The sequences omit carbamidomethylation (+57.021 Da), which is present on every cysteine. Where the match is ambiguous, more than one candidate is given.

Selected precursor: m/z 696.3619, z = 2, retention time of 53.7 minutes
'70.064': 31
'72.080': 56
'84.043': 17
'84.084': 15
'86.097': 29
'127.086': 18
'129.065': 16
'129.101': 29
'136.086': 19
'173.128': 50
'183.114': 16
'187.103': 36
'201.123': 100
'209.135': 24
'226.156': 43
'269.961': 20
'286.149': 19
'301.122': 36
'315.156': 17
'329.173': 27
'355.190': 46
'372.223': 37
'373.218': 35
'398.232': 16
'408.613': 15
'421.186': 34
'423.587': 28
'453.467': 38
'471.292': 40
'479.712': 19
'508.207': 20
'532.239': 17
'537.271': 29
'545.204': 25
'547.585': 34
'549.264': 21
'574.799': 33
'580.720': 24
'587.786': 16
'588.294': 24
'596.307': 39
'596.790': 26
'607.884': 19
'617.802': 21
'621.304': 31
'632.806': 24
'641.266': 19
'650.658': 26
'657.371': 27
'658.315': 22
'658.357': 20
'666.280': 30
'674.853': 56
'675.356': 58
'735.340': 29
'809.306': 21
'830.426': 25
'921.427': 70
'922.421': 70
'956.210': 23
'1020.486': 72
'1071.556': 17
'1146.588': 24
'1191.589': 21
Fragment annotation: 421.186 is y3+ +NCK, 621.304 is y5+ +LS, 735.340 is y6+ +N, 921.427 is y7+ +W, 1020.486 is y8+ +V, 1191.589 is y9+ +K(+43.01), 596.307 is y9++, 201.123 is b2+ +TV, 372.223 is b3+ +K(+43.01), 471.292 is b4+ +V, 657.371 is b5+ +W, 129.101 is y1-H2O+, 587.786 is y9-NH3++, 183.114 is b2-H2O+, 173.128 is a2+, 72.080 is imm(V), 86.097 is imm(L/I)
Best candidate: TVK(+43.01)VWNLSNCK
Est. probability: 0.90
Competing matches: nothing close
Mods: carbamylation on K3 | Molecular formula: C60H98N18O18S | Monoisotopic mass: 1390.7027 Da | Share of listed intensity explained: 36% | Cleavages seen: 6 of 10 | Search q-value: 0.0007 | Observed mass: 1390.709 Da | Order not fixed by the main ion series: T1-V2, L7-S8, N9-K11

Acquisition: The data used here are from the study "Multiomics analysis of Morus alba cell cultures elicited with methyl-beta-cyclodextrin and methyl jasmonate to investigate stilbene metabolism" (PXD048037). The sample material stems from Morus alba. The digesting enzyme was trypsin. Spectra from 6550 iFunnel Q-TOF LC/MS, fragmentation method CID.